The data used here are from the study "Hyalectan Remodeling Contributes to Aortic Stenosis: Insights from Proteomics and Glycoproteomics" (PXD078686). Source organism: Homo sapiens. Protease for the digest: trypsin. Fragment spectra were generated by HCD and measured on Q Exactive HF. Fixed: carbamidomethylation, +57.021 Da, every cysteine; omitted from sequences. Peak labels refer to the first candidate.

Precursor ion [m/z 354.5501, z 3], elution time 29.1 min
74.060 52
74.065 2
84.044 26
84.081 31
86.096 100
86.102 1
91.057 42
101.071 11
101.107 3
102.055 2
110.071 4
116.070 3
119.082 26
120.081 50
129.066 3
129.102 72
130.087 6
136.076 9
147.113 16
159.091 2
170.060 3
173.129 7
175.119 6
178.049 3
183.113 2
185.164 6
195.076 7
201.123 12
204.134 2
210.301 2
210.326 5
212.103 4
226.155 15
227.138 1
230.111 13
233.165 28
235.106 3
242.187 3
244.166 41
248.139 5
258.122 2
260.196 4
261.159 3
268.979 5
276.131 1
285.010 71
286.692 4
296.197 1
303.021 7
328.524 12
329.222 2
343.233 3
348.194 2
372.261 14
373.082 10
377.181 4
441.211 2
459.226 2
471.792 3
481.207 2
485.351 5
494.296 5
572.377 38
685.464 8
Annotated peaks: 147.113 [y1 +K] | 74.060 [y1++] | 244.166 [y2 +P] | 372.261 [y3 +K] | 572.377 [y5 +SL] | 286.692 [y5++] | 685.464 [y6 +I] | 343.233 [y6++] | 230.111 [b2 +TQ] | 377.181 [b3 +F] | 129.102 [y1-H2O] | 130.087 [y1-NH3] | 226.155 [y2-H2O] | 227.138 [y2-NH3] | 471.792 [y8-H2O++] | 212.103 [b2-H2O] | 173.129 [int(IS-CO)] | 183.113 [int(IS-H2O)] | 201.123 [int(IS)] | 233.165 [int(FI-CO)] | 242.187 [int(LK)] | 261.159 [int(FI)] | 348.194 [int(FIS)] | 84.044 [imm. Q-NH3] | 84.081 [imm. K-NH3] | 86.096 [imm. L/I] | 101.071 [imm. Q] | 101.107 [imm. K] | 120.081 [imm. F]
Ranking:
* TQFISLKPK - 99%
Modifications: none | Molecular formula: C50H84N12O13 | Mass error: +0.4 ppm | Share of listed intensity explained: 68% | Organism: Homo sapiens